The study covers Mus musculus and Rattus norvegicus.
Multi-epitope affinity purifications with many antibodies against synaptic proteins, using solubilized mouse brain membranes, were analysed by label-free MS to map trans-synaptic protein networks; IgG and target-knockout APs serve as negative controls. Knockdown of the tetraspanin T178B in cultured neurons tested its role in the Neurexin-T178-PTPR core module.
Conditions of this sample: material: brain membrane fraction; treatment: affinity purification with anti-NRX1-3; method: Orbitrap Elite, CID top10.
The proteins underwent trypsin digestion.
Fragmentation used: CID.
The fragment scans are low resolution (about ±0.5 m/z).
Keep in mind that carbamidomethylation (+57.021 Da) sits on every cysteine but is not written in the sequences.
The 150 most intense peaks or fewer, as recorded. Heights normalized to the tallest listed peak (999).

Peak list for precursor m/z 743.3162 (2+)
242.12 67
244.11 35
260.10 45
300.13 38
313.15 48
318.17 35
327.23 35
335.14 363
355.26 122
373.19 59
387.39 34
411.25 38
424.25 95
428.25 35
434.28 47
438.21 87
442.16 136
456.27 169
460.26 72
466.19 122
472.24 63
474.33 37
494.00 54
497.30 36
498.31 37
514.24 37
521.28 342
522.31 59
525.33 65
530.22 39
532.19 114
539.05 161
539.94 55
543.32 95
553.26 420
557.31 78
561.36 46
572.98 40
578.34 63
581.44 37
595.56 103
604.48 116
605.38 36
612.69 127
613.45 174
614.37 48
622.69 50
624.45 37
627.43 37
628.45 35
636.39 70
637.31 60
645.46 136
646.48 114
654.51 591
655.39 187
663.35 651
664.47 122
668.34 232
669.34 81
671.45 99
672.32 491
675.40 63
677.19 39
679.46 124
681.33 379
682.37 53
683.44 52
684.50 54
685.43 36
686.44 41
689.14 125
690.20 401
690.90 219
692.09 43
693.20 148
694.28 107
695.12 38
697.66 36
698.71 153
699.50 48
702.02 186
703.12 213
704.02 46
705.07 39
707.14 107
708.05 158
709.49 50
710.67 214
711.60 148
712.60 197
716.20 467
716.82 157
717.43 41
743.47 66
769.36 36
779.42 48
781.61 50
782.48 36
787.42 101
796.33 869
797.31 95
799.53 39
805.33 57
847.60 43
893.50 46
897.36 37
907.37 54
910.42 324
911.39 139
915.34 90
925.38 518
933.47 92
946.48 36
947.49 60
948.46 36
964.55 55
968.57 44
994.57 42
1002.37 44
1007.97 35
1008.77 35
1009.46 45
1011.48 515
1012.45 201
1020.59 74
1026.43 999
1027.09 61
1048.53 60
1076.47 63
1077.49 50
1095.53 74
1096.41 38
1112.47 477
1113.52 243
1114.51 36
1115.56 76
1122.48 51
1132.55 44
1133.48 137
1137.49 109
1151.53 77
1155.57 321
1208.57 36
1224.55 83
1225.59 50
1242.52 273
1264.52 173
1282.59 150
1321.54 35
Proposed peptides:
* AATSETEDQSMMGK [0.99]
PTMs: none
Precursor mass error: +3.7 ppm
Share of listed intensity explained: 40%
Cleavages seen: 11 of 13
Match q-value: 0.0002
Observed mass: 1484.618 Da
Order not shown by the fragments: A2-T3, G13-K14
Fragment annotation:
* 1026.43 = y9
* 796.33 = y7
* 663.35 = y6-H2O or y12-H2O++
* 925.38 = y8
* 672.32 = y12++ or b7-H2O
* 553.26 = y5
* 690.20 = b7
* 681.33 = y6
* 335.14 = y3
* 1155.57 = y10
* 1242.52 = y11
* 1264.52 = b12-H2O
* 708.05 = y13++
* 1282.59 = b12
* 1133.48 = b11-H2O
* 442.16 = b5-H2O
* 466.19 = y4
* 1137.49 = y10-H2O
* 787.42 = b8-H2O
* 797.31 = y7 iso1
* 543.32 = b6-H2O
* 933.47 = b9
* 915.34 = b9-H2O
* 1151.53 = b11
* 460.26 = b5
* 805.33 = b8
* 907.37 = y8-H2O
* 682.37 = y6 iso1
* 313.15 = b4-H2O
* 561.36 = b6
* 1002.37 = b10-H2O
* 318.17 = y3-NH3
* 244.11 = b3
* 1321.54 = b13-H2O